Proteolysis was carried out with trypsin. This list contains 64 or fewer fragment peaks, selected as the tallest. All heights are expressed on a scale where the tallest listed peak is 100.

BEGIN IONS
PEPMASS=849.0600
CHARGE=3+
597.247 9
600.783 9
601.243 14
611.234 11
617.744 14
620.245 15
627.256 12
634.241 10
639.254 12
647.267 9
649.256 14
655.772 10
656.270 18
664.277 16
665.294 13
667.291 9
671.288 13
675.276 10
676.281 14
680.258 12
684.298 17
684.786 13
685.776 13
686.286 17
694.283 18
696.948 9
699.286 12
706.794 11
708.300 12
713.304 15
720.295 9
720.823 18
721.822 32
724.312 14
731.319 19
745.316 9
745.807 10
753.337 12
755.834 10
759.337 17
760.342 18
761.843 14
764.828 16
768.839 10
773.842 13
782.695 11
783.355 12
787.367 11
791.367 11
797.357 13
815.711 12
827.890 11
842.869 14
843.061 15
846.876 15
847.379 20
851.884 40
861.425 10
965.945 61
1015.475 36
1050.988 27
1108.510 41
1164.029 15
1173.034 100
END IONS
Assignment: TVEDAVK[+100.0160]EMLEHMASTLAQGER
Confidence in the match: uncertain
Precursor neutral mass: 2544.158 Da
Assigned peaks:
y11^2: 600.783
y12^2: 665.294
y14^2: 787.367
b14^2: 842.869
precursor-H2O^3: 843.061
y15^2: 851.884
y8: 861.425
y16^2: 965.945
y17^2: 1015.475
y18^2: 1050.988
y19^2: 1108.510
y20-H2O^2: 1164.029
y20^2: 1173.034